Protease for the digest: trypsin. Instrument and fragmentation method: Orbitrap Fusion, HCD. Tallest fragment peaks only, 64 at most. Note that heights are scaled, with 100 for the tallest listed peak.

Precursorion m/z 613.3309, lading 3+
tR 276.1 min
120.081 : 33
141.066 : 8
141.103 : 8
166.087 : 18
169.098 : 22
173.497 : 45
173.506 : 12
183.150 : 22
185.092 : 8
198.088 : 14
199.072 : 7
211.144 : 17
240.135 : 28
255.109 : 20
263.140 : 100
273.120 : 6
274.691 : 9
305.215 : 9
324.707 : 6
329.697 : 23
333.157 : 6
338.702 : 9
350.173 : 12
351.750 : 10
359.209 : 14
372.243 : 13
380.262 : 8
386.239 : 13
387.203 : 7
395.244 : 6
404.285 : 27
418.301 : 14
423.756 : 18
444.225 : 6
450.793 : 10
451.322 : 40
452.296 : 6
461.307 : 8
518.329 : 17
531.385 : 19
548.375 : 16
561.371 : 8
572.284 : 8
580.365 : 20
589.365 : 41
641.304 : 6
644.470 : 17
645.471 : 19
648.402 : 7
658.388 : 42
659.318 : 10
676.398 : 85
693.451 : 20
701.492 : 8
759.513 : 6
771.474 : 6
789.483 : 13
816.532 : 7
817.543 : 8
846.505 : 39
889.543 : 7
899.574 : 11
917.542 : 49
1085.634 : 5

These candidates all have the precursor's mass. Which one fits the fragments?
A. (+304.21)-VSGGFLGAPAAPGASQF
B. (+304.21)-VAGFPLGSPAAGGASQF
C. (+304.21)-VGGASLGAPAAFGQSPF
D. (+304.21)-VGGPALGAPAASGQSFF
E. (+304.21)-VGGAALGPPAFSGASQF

Answer C: (+304.21)-VGGASLGAPAAFGQSPF. The b and y ions that match come to 2 for A, 3 for B, 12 for C, 4 for D and 5 for E.

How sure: very high, 99%
Fragment annotation: 120.081 (imm. F) | 141.103 (int. AP-CO) | 166.087 (y1) | 169.098 (int. AP) | 185.092 (int. SP) | 240.135 (int. APA) | 255.109 (int. GQS-H2O) | 263.140 (y2) | 273.120 (int. GQS) | 305.215 (tag ion) | 333.157 (int. FGQ) | 350.173 (y3) | 387.203 (int. PAAF) | 404.285 (b1) | 444.225 (int. PAAFG) | 461.307 (b2) | 518.329 (b3) | 561.371 (a4) | 572.284 (int. PAAFGQ) | 589.365 (b4) | 648.402 (a5) | 658.388 (b5-H2O) | 676.398 (b5) | 771.474 (b6-H2O) | 789.483 (b6) | 846.505 (b7) | 889.543 (a8) | 917.542 (b8) | 1085.634 (b10)